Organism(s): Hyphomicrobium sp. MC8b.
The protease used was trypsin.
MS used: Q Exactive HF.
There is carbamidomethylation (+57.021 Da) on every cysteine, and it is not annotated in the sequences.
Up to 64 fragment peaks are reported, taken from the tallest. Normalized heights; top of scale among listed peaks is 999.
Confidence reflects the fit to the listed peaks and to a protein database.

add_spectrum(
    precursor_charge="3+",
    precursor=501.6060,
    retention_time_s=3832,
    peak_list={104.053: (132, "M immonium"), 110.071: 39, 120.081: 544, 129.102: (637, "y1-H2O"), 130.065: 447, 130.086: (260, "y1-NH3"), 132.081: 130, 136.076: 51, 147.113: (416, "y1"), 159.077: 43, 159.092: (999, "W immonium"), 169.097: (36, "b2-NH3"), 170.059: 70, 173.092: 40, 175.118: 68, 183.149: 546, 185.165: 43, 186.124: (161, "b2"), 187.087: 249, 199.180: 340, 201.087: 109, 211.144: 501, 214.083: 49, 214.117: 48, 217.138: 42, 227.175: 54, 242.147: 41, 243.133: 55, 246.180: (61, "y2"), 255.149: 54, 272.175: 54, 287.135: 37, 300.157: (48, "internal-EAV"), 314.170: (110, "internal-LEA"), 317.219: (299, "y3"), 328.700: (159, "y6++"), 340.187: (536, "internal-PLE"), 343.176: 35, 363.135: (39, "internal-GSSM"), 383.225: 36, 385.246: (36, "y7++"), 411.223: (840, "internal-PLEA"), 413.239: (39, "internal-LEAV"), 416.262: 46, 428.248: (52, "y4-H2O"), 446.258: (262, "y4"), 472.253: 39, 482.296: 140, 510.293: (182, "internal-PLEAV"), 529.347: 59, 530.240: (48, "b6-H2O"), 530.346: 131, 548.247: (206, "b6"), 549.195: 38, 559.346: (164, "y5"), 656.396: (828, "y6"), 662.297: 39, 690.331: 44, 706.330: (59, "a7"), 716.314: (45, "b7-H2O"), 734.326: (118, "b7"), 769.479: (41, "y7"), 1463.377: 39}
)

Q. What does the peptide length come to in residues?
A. Its length is 14 residues.

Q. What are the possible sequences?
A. GKGSSMWLPLEAVK
Confidence in the match: 99%

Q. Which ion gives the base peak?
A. The identity of the m/z 159.092 peak is W immonium: the immonium ion of tryptophan.

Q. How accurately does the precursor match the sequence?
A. A theoretical m/z of 501.6060 puts the error at -0.1 ppm.

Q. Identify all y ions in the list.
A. y1, y2, y3, y4, y5, y6 and y7.